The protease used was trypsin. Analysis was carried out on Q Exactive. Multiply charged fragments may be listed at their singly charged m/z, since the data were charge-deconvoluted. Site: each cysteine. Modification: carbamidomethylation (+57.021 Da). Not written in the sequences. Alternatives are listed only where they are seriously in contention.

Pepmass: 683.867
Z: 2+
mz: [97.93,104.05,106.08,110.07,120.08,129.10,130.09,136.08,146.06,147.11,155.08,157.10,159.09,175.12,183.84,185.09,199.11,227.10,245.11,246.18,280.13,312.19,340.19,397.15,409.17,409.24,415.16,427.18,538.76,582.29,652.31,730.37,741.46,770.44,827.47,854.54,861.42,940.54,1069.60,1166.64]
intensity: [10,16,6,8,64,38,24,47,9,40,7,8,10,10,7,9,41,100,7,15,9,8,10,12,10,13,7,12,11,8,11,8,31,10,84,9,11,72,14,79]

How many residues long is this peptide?
Residue count: 12.

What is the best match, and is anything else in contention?
[Acetyl]-ASPEIGFTLYVK
ID confidence: confident

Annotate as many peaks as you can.
y1 147.11, y2 246.18, y3 409.24, y6 770.44, y7 827.47, y8 940.54, y9 1069.60, y10 1166.64, b4 427.18, y1-H2O 129.10, y1-NH3 130.09, b3-H2O 280.13, b4-H2O 409.17, SP-CO internal 157.10, SP internal 185.09, PE-CO internal 199.11, PE internal 227.10, PEI internal 340.19, immonium F 120.08, immonium Y 136.08

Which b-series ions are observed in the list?
b4.